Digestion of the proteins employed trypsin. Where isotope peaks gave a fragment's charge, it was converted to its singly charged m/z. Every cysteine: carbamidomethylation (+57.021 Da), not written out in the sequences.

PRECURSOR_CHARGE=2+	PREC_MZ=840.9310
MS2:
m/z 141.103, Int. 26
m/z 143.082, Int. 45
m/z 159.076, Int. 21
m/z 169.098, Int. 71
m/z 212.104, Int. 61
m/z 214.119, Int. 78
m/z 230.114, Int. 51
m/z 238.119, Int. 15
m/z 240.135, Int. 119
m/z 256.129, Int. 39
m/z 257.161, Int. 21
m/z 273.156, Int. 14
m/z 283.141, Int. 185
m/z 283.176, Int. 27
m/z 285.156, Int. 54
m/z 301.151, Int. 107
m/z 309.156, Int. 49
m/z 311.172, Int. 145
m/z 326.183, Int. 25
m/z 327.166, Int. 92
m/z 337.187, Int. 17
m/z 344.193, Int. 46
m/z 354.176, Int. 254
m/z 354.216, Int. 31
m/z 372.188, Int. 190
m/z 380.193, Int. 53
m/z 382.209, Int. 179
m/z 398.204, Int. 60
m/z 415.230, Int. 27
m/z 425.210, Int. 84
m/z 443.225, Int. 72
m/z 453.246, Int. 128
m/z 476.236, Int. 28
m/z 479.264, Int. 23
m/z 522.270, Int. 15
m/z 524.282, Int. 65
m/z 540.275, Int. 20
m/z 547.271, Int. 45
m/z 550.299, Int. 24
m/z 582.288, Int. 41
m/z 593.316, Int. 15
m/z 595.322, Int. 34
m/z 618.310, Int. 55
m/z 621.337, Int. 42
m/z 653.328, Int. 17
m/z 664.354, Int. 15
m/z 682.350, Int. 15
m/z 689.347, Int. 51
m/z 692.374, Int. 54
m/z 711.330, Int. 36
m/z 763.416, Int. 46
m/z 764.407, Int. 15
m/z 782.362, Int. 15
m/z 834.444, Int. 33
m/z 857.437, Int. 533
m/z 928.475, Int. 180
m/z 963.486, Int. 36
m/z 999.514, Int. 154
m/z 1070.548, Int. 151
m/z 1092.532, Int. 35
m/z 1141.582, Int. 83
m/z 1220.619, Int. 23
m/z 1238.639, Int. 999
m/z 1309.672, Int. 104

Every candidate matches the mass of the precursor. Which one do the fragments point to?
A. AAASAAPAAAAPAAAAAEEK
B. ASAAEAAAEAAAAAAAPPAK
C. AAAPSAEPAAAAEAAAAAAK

AAASAAPAAAAPAAAAAEEK, candidate A.

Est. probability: 99%
Marked peaks: 141.103 [internal AP-CO], 143.082 [b2], 159.076 [internal AS], 169.098 [internal AP], 212.104 [internal AAS-H2O], 214.119 [b3], 230.114 [internal AAS], 240.135 [internal AAP], 273.156 [a4], 283.141 [b4-H2O], 285.156 [internal AAAA], 301.151 [b4], 311.172 [internal AAPA], 327.166 [internal SAAP], 344.193 [a5], 354.176 [b5-H2O], 372.188 [b5], 382.209 [internal PAAAA], 415.230 [a6], 425.210 [b6-H2O], 443.225 [b6], 453.246 [internal PAAAAA], 476.236 [y4], 479.264 [internal PAAAAP], 522.270 [b7-H2O], 540.275 [b7], 547.271 [y5], 618.310 [y6], 682.350 [b9], 689.347 [y7], 857.437 [y9], 928.475 [y10], 999.514 [y11], 1070.548 [y12], 1141.582 [y13], 1220.619 [y14-H2O], 1238.639 [y14], 1309.672 [y15]